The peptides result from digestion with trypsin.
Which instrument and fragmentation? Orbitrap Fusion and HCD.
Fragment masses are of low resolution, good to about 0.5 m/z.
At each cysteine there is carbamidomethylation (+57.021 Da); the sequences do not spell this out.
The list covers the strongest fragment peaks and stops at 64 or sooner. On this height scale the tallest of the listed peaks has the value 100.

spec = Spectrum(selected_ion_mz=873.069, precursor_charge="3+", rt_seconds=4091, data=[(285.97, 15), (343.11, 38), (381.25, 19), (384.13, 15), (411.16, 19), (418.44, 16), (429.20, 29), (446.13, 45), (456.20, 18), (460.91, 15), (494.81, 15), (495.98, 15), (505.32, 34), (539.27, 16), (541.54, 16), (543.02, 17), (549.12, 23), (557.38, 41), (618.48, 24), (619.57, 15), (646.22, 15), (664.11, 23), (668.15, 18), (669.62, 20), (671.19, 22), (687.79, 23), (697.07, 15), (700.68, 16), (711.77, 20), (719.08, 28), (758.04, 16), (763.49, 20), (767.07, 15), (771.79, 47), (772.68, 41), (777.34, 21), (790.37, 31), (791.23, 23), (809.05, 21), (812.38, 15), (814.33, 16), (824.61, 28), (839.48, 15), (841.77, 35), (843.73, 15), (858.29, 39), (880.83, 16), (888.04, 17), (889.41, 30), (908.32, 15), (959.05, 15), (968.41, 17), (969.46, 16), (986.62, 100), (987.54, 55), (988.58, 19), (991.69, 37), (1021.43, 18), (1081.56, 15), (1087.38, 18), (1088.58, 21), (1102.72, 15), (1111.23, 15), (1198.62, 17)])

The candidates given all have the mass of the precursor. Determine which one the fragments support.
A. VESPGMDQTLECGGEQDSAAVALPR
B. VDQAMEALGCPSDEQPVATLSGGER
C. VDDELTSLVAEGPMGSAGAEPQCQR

Candidate B. In terms of matched b and y ions, the counts are 3 for A, 13 for B and 2 for C.

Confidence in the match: secure, 99%
Fragment ions: b3 343.11, y5 505.32, y6 618.48, b13++ 687.79, y15++ 771.79, y8 790.37, b8 858.29, y17++ 880.83, y9 889.41, y10-H2O 968.41, y10 986.62, y10 iso1 987.54, b19-H2O++ 991.69, y21++ 1102.72